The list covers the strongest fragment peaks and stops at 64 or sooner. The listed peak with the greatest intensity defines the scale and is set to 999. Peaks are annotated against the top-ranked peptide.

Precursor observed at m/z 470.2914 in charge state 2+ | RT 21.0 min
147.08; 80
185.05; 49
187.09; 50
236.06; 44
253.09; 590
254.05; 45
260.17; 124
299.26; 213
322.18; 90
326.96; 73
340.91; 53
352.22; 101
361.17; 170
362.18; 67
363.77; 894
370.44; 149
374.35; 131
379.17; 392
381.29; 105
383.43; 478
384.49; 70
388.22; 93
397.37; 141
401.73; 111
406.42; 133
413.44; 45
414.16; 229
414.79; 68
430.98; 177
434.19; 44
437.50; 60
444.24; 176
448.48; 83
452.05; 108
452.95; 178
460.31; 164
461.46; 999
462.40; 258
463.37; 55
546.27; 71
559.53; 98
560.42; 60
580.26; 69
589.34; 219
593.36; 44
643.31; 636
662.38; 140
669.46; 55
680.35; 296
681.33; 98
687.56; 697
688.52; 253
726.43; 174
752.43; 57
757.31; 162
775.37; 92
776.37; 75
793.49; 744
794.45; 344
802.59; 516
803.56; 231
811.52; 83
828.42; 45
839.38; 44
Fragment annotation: y1 = 147.08, y2 = 260.17, y4 = 460.31, y5 = 559.53, y6 = 687.56, y7 = 802.59, y7++ = 401.73, b2 = 253.09, b3 = 381.29, b6 = 680.35, b7 = 793.49, b7++ = 397.37, y6-H2O = 669.46, b2-NH3 = 236.06, b6-H2O = 662.38, b7-H2O = 775.37, precursor-H2O++ = 461.46, b6 isotope = 681.33, y6 isotope = 688.52, b7 isotope = 794.45, y7 isotope = 803.56
Interpretation: HDKVSIIK
Est. probability: 0.99
Chemical formula: C42H74N12O12; Theoretical neutral mass: 938.5549 Da; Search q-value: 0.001; Order taken from the database: S5-I6

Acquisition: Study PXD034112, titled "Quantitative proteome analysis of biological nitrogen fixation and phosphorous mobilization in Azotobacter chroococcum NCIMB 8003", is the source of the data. Sample conditions: organism: Azotobacter chroococcum; strain: NCIMB 8003; material: cells. Digestion enzyme: trypsin. Spectra were acquired by CID fragmentation; the instrument was Orbitrap Fusion. Expect fragment mass errors of up to 0.5 m/z.